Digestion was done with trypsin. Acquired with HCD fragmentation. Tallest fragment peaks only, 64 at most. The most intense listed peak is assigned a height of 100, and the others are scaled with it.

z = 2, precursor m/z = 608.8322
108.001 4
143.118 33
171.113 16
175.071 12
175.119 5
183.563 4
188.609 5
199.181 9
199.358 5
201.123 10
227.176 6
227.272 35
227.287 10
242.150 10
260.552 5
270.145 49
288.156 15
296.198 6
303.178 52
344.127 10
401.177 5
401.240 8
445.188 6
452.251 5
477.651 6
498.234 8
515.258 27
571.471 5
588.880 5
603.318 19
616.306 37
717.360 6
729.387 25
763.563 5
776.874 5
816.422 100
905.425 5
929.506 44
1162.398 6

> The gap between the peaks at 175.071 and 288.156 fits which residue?
The residue matching the gap of 113.085 is leucine or isoleucine (L/I), residue mass 113.084.

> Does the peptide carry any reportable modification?
None.

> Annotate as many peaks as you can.
y1 (175.119) | y2 (303.178) | y4 (515.258) | y5 (616.306) | y6 (729.387) | y7 (816.422) | y8 (929.506) | b2 (175.071) | b3 (288.156) | b4 (401.240) | y3-NH3 (401.177) | y4-NH3 (498.234) | b3-H2O (270.145) | int IL-CO (199.181) | int SI (201.123) | int IL (227.176)

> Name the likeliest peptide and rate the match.
SSILSITPDQR
Chance of being right: 99%
Probably mixed in: AVAAGMNPMDLK (2+, m/z 609.31): b2 (171.113) | b3 (242.150) | y5 (603.318) | y6 (717.360) | y8 (905.425)